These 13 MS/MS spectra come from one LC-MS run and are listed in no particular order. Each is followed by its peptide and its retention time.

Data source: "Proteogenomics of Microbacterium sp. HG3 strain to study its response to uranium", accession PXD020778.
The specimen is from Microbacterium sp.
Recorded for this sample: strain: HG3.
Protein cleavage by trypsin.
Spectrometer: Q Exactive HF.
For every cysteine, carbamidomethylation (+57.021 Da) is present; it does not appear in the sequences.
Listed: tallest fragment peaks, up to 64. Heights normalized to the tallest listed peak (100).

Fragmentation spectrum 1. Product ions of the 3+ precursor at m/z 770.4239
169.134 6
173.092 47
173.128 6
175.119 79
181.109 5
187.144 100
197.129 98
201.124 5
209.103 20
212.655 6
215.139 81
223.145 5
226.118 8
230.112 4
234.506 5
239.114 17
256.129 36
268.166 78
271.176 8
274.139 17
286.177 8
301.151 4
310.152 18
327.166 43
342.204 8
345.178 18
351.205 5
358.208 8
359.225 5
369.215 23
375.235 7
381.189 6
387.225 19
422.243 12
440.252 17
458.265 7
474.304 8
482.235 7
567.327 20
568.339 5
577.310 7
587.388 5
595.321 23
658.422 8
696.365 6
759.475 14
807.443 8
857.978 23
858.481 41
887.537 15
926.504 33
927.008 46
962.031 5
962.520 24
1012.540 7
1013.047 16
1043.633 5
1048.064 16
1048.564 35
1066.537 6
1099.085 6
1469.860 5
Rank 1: ITATAHTQIEAERQTALVSLR [0.99]
Annotation:
y1 175.119
y3 375.235
y4 474.304
y5 587.388
y6 658.422
y7 759.475
y8 887.537
y9 1043.633
y14++ 807.443
y15++ 857.978
y16++ 926.504
y17++ 962.031
y18++ 1012.540
y19++ 1048.064
b2 215.139
b3 286.177
b4 387.225
b5 458.265
b6 595.321
b7 696.365
b10 1066.537
y2-NH3 271.176
y3-NH3 358.208
b2-H2O 197.129
b3-H2O 268.166
b4-H2O 369.215
b5-H2O 440.252
b6-H2O 577.310
a2 187.144
a6 567.327
internal TA 173.092
internal SL-CO 173.128
internal AH-CO 181.109
internal SL 201.124
internal AH 209.103
internal TQ 230.112
internal HT 239.114
internal TAT-H2O 256.129
internal TAT 274.139
internal QTA 301.151
internal TAH 310.152
internal TATA 345.178
internal ATAH 381.189
y15++ isotope 858.481
y16++ isotope 927.008
y18++ isotope 1013.047
y19++ isotope 1048.564
tR = 41.6 min

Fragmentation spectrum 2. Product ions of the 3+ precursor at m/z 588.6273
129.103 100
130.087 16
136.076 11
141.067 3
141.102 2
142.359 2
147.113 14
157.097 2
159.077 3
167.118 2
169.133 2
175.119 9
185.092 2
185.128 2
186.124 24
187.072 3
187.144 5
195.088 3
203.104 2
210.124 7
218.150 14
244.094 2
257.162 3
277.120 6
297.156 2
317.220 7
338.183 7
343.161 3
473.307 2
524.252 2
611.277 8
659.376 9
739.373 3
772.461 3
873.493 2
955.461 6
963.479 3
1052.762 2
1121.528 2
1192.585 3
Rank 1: AGKFELYTDKSGEYR [0.99]
Annotation:
y1 175.119
y2 338.183
y4 524.252
y5 611.277
y6 739.373
y8 955.461
b3 257.162
Y immonium 136.076
tR = 28.1 min

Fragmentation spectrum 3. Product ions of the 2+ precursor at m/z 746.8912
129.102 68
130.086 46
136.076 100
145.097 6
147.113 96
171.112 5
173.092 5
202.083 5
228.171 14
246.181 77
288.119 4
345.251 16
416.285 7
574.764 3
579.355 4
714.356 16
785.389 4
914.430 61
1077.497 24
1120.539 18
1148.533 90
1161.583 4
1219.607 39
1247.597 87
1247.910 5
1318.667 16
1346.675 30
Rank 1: NSIRQDAEYAVVK [0.99]
Annotation:
y1 147.113
y2 246.181
y3 345.251
y4 416.285
y5 579.355
b2 202.083
b6 714.356
b7 785.389
b8 914.430
b9 1077.497
b10 1148.533
b10++ 574.764
b11 1247.597
b12 1346.675
y1-H2O 129.102
y1-NH3 130.086
y2-H2O 228.171
y10-NH3 1161.583
a10 1120.539
a11 1219.607
a12 1318.667
internal AV 171.112
Y immonium 136.076
tR = 28.8 min

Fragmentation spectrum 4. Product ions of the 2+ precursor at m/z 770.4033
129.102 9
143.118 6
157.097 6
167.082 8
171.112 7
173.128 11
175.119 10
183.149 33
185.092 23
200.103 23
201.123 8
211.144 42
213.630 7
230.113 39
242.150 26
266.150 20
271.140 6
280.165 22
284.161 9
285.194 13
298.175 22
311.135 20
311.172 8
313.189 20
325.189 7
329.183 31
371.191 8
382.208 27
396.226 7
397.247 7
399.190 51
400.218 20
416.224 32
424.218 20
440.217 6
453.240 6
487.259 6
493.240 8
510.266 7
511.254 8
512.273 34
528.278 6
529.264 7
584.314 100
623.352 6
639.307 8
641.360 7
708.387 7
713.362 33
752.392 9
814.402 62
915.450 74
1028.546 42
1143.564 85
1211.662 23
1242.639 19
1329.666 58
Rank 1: LPSVDLTTEPAPGSR [0.99]
Annotation:
y1 175.119
y4 416.224
y5 487.259
y6 584.314
y7 713.362
y8 814.402
y9 915.450
y10 1028.546
y11 1143.564
y12 1242.639
y13 1329.666
b2 211.144
b3 298.175
b4 397.247
b5 512.273
y8-NH3++ 399.190
b3-H2O 280.165
b7-H2O 708.387
a2 183.149
internal PS-CO 157.097
internal PS-H2O 167.082
internal PS 185.092
internal PAP 266.150
internal PSV 284.161
tR = 55.5 min

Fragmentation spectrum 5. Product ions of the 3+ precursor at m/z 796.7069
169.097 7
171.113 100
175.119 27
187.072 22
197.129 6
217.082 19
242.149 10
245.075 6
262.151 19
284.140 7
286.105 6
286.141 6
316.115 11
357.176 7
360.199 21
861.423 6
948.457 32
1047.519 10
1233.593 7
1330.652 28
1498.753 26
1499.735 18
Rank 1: AVADESSETPAPWVSSNGKDGQR [0.99]
Annotation:
y1 175.119
y3 360.199
y8 861.423
y9 948.457
y10 1047.519
y11 1233.593
y12 1330.652
y14 1498.753
b2 171.113
b3 242.149
b4 357.176
internal PA 169.097
internal AD 187.072
internal ES 217.082
internal DE 245.075
internal PW 284.140
internal VAD 286.141
internal ADE 316.115
tR = 36.4 min

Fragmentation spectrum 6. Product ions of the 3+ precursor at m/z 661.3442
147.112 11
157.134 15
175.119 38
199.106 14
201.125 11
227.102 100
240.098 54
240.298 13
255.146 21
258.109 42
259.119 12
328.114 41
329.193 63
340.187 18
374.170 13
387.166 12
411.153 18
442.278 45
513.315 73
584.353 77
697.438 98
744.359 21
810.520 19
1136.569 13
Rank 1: EQFPEIPDDTLLAAIGPR [0.99]
Annotation:
y1 175.119
y3 329.193
y4 442.278
y5 513.315
y6 584.353
y7 697.438
y8 810.520
b2 258.109
b6 744.359
y2-NH3 255.146
b2-H2O 240.098
b3-H2O 387.166
internal PE-CO 199.106
internal PE 227.102
internal PDD 328.114
internal PEI 340.187
internal FPE 374.170
tR = 108.9 min

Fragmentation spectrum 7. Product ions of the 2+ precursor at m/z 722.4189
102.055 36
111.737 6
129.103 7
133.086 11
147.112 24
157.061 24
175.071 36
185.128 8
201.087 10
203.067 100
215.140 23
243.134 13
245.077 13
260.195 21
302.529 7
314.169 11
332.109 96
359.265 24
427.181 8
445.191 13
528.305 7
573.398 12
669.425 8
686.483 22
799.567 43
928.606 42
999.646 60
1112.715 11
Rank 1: SDELAELITLVLK [0.99]
Annotation:
y1 147.112
y2 260.195
y3 359.265
y5 573.398
y6 686.483
y7 799.567
y8 928.606
y9 999.646
y10 1112.715
b2 203.067
b3 332.109
b4 445.191
y1-H2O 129.103
b4-H2O 427.181
a2 175.071
internal LA 185.128
internal AE 201.087
internal IT 215.140
internal EL 243.134
internal DE 245.077
internal ELA 314.169
E immonium 102.055
tR = 141.8 min

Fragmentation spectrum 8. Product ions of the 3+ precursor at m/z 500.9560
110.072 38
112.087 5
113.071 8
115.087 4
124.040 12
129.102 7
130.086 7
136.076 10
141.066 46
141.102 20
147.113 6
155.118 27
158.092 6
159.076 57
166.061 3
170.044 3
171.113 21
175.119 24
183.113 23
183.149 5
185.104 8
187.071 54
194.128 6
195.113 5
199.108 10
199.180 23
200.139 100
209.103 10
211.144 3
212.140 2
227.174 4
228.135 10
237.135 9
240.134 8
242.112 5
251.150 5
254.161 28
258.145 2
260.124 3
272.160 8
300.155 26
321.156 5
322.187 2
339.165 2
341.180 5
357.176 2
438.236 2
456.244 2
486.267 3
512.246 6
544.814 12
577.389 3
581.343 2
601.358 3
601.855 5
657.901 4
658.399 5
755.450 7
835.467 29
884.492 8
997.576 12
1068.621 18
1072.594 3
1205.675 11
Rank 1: GEIIPRPIISSYR [0.99]
Annotation:
y1 175.119
y4 512.246
y7 835.467
y9++ 544.814
y10++ 601.358
y11++ 657.901
b2 187.071
b3 300.155
y1-NH3 158.092
y2-NH3 321.156
a2 159.076
a3 272.160
R-NH3 immonium 112.087
Y immonium 136.076
y11++ isotope 658.399
tR = 52.8 min

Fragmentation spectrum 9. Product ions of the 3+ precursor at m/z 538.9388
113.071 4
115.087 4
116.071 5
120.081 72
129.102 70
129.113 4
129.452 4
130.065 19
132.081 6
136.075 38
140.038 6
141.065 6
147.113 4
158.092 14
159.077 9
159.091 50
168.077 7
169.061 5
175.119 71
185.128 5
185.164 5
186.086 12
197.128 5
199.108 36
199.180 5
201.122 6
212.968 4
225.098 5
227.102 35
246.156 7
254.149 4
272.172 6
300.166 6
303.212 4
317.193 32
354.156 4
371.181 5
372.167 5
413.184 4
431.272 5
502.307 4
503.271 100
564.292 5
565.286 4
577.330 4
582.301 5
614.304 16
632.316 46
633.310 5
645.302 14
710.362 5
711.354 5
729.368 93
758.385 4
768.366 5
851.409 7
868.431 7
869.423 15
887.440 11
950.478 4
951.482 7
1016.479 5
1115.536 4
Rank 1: QGWKVEGTPEWAAR [0.99]
Annotation:
y1 175.119
y2 246.156
y3 317.193
y4 503.271
y5 632.316
y6 729.368
y8 887.440
y9 1016.479
y10 1115.536
b2 186.086
b3 372.167
b5++ 300.166
y5-H2O 614.304
b2-H2O 168.077
b2-NH3 169.061
b3-H2O 354.156
b5-NH3 582.301
b6-H2O 710.362
b7-NH3 768.366
b8-H2O 868.431
b8-NH3 869.423
a2 158.092
internal GT-H2O 141.065
internal GT 159.077
internal TP 199.108
internal PE 227.102
internal PEW 413.184
R immonium 129.113
W immonium 159.091
tR = 48.7 min

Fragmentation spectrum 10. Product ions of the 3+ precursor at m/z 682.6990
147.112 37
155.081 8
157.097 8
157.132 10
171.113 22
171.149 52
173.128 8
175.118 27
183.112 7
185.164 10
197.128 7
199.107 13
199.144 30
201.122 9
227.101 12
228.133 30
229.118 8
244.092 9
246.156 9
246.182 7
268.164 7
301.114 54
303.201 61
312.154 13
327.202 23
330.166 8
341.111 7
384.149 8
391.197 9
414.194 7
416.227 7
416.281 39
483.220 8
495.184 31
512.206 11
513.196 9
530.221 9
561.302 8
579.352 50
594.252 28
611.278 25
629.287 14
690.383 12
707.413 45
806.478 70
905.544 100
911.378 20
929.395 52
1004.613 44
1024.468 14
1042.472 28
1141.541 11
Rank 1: QGDGATVGAGDLVVVQYLGVK [0.99]
Annotation:
y1 147.112
y2 246.182
y3 303.201
y4 416.281
y5 579.352
y6 707.413
y7 806.478
y8 905.544
y9 1004.613
b3 301.114
b6 530.221
b7 629.287
b11 929.395
b12 1042.472
b13 1141.541
y6-NH3 690.383
b4-NH3 341.111
b6-H2O 512.206
b6-NH3 513.196
b7-H2O 611.278
b11-H2O 911.378
b12-H2O 1024.468
internal VG 157.097
internal LG 171.113
internal VV-CO 171.149
internal TV-CO 173.128
internal TV-H2O 183.112
internal VV 199.144
internal TV 201.122
internal VQ 228.133
internal DL 229.118
internal DGA 244.092
internal VVQ 327.202
internal VQY 391.197
tR = 97.0 min

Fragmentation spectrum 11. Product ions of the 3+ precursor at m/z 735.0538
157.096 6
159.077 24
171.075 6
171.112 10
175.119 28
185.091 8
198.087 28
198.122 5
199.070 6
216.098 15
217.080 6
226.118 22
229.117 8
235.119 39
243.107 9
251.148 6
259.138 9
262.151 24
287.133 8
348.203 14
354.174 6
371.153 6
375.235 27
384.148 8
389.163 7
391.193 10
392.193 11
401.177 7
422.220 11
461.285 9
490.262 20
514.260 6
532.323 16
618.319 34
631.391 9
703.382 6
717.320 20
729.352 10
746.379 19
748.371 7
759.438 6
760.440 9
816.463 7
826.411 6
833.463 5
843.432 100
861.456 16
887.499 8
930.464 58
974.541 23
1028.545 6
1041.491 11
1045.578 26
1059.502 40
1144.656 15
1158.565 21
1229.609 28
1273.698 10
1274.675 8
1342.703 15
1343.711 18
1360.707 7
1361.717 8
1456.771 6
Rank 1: ASGANLPHLIAVESPQQDISR [0.99]
Annotation:
y1 175.119
y2 262.151
y3 375.235
y4 490.262
y5 618.319
y6 746.379
y7 843.432
y7++ 422.220
y8 930.464
y9 1059.502
y10 1158.565
y11 1229.609
y12 1342.703
b2 159.077
b3 216.098
b4 287.133
b5 401.177
b6 514.260
b8 748.371
b9 861.456
b10 974.541
b11 1045.578
b12 1144.656
b13 1273.698
b14 1360.707
y6-NH3 729.352
y7-NH3 826.411
y9-H2O 1041.491
b3-H2O 198.087
b5-NH3 384.148
b11-NH3 1028.545
a4 259.138
a9 833.463
internal SP-CO 157.096
internal AV 171.112
internal SP 185.091
internal PQ-CO 198.122
internal ES-H2O 199.070
internal ES 217.080
internal PQ 226.118
internal VE 229.117
internal PH 235.119
internal GAN 243.107
internal HL 251.148
internal LPH 348.203
internal PQQ 354.174
internal LPHL 461.285
internal PHLIA 532.323
internal PHLIAV 631.391
y12 isotope 1343.711
b14 isotope 1361.717
tR = 61.6 min

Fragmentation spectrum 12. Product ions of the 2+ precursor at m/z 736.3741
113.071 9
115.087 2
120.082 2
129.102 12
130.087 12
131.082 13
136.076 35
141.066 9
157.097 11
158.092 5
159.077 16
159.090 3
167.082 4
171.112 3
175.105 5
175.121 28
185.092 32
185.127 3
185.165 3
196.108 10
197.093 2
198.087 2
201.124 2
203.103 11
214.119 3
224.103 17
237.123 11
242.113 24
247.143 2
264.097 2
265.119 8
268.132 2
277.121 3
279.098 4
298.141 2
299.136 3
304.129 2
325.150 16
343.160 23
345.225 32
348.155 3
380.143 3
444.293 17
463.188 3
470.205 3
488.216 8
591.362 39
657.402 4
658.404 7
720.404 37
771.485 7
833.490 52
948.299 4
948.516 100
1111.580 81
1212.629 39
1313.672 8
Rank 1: GTTTYDLEFVGIR [0.90] / GTTTYDIEFVGIR [0.05]
The I/L forms fit the peaks equally well.
Annotation, assuming the first:
y1 175.121
y3 345.225
y4 444.293
y5 591.362
y6 720.404
y7 833.490
y8 948.516
y9 1111.580
y10 1212.629
y11 1313.672
b2 159.077
y1-NH3 158.092
b2-H2O 141.066
b3-H2O 242.113
b4-H2O 343.160
a2 131.082
internal VG-CO 129.102
internal VG 157.097
internal GI 171.112
internal TT-H2O 185.092
internal TT 203.103
internal TY-CO 237.123
internal FV 247.143
internal TY 265.119
internal EF 277.121
internal YD 279.098
internal TYD 380.143
F immonium 120.082
Y immonium 136.076
tR = 79.8 min

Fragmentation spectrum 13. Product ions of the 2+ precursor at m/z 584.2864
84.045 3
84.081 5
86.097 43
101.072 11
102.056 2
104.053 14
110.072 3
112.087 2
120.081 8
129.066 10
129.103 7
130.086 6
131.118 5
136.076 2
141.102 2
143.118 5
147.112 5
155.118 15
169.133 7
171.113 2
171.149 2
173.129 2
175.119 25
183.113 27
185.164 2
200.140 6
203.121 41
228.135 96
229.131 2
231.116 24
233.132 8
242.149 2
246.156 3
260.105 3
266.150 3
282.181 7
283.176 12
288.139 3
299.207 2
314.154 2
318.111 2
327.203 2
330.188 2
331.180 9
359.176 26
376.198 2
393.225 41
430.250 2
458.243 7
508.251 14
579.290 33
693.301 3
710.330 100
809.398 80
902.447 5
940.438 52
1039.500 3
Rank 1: GAVMVMADFAR [0.99]
Annotation:
y1 175.119
y2 246.156
y3 393.225
y4 508.251
y5 579.290
y6 710.330
y7 809.398
y8 940.438
y9 1039.500
b2 129.066
b3 228.135
b4 359.176
b5 458.243
y2-NH3 229.131
y3-NH3 376.198
y6-NH3 693.301
a2 101.072
a3 200.140
a4 331.180
a5 430.250
internal AV-CO 143.118
internal AV 171.113
internal VM-CO 203.121
internal VM 231.116
internal MAD 318.111
M immonium 104.053
R-NH3 immonium 112.087
F immonium 120.081
tR = 68.8 min